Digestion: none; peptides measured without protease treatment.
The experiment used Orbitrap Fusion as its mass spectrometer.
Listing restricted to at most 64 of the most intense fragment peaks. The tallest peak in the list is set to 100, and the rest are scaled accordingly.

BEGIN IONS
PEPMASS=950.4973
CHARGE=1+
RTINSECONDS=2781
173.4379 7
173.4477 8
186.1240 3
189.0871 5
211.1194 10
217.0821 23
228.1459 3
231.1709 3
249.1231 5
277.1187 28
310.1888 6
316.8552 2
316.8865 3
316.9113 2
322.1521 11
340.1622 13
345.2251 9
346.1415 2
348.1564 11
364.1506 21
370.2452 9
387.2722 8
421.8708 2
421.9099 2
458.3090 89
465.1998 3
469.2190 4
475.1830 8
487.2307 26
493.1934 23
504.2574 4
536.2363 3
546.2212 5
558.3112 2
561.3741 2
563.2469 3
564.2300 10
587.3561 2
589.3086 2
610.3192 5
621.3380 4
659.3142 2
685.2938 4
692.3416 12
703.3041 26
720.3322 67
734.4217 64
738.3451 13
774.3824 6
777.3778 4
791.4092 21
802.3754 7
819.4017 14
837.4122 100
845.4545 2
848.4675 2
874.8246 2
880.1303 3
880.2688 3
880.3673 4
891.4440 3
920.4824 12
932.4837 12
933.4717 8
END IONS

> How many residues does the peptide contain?
The peptide is 8 residues long.

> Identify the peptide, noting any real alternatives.
1. SEFEARVI: high, 99%

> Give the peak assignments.
m/z 231.1709: y2
m/z 387.2722: y3
m/z 458.3090: y4
m/z 587.3561: y5
m/z 734.4217: y6
m/z 217.0821: b2
m/z 364.1506: b3
m/z 493.1934: b4
m/z 564.2300: b5
m/z 720.3322: b6
m/z 819.4017: b7
m/z 845.4545: y7-H2O
m/z 475.1830: b4-H2O
m/z 546.2212: b5-H2O
m/z 703.3041: b6-NH3
m/z 802.3754: b7-NH3
m/z 189.0871: a2
m/z 465.1998: a4
m/z 536.2363: a5
m/z 692.3416: a6
m/z 791.4092: a7
m/z 932.4837: parent-H2O
m/z 933.4717: parent-NH3
m/z 228.1459: internal-AR
m/z 249.1231: internal-EF-CO
m/z 277.1187: internal-EF
m/z 348.1564: internal-FEA
m/z 504.2574: internal-FEAR

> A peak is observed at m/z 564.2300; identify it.
m/z: 564.2300 | Ion: b5 | Description: the first 5 residues (SEFEA), charge 1+